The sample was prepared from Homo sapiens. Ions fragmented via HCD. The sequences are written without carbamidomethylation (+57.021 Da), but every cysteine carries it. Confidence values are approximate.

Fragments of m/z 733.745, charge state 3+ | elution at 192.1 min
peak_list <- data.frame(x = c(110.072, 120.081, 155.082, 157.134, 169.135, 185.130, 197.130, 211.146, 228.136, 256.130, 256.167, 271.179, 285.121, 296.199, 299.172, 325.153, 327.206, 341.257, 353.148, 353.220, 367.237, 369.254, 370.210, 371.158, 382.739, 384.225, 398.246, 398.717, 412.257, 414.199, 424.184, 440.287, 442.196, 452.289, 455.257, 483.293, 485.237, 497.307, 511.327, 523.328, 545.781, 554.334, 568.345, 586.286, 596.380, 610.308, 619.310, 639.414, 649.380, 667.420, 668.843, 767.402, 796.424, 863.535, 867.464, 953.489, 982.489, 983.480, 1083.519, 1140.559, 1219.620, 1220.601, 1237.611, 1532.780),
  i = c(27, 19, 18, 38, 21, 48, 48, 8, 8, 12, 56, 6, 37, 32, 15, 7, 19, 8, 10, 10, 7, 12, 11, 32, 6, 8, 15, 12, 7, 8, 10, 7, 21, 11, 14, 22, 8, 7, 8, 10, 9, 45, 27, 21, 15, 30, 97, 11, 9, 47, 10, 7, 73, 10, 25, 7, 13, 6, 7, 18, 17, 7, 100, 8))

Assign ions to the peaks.
110.072	H immonium
155.082	internal PG
157.134	a2
169.135	internal VP-CO
185.130	b2
197.130	internal VP
211.146	internal PI
228.136	internal AGV
256.130	internal PGT
256.167	b3
285.121	y2
296.199	internal VPV
299.172	internal AAGV
327.206	internal AIAA
341.257	a4
353.220	internal GVPV
369.254	b4
371.158	internal PGTD
398.717	y7²⁺
440.287	b5
442.196	internal PGTDA
485.237	y4
511.327	b6
568.345	b7
586.286	y5
610.308	y12-H2O²⁺
619.310	y12²⁺
667.420	b8
668.843	y13²⁺
796.424	y7
863.535	b10
867.464	y8
982.489	y9
1140.559	y11
1237.611	y12

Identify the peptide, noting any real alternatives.
AIAIAAGVPVVPGTDAPITSLHE
Estimated probability: 99%
Runners-up: none found

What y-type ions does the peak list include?
y2, y4, y5, y7, y8, y9, y11, y12 and y13.

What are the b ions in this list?
b2, b3, b4, b5, b6, b7, b8 and b10.

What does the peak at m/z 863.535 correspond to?
The peak at m/z 863.535 is assigned to b10, which represents the first 10 residues (AIAIAAGVPV), charge 1+.

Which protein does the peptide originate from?
Pyruvate carboxylase, mitochondrial (PC, P11498), residues 157 to 179.